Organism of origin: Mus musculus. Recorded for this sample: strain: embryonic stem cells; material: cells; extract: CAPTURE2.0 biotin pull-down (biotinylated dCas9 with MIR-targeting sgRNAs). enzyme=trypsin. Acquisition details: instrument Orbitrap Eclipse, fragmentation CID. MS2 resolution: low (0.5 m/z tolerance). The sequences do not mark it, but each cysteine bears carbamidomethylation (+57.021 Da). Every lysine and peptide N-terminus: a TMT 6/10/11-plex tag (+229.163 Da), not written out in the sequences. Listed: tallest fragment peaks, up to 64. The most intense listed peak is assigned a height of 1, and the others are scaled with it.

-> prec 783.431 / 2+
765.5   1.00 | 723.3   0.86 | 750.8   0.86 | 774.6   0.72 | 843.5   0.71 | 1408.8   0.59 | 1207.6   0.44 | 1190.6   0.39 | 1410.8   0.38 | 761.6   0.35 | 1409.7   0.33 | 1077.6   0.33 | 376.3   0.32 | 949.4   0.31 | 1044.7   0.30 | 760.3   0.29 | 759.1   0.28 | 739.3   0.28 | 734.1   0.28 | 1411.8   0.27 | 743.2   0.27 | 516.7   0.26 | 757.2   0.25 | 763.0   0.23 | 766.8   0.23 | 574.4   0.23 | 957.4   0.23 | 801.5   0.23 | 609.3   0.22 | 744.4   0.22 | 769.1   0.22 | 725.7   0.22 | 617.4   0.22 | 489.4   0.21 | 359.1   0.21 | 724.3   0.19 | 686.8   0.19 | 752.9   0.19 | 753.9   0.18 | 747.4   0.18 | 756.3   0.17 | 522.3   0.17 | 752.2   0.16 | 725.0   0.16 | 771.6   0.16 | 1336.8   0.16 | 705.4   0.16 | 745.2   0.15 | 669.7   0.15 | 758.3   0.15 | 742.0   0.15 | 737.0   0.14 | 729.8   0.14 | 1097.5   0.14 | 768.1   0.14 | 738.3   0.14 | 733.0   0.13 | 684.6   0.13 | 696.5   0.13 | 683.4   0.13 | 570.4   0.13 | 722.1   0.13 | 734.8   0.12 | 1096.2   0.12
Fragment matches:
y1	376.3
y2	489.4
y3	617.4
y5	843.5
y6	957.4
y7	1044.7
y8	1207.6
b1	359.1
b2	522.3
b3	609.3
b4	723.3
b6	949.4
b7	1077.6
b8	1190.6
precursor-18^2	774.6
b4 M+1	724.3
Suggested sequence: EYSNPEQIK
Certainty: confident, 99%
Chemical formula: C64[13C]8H114N14[15N]2O22 | Matched intensity: 34% | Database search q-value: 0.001 | Taxon: Mus musculus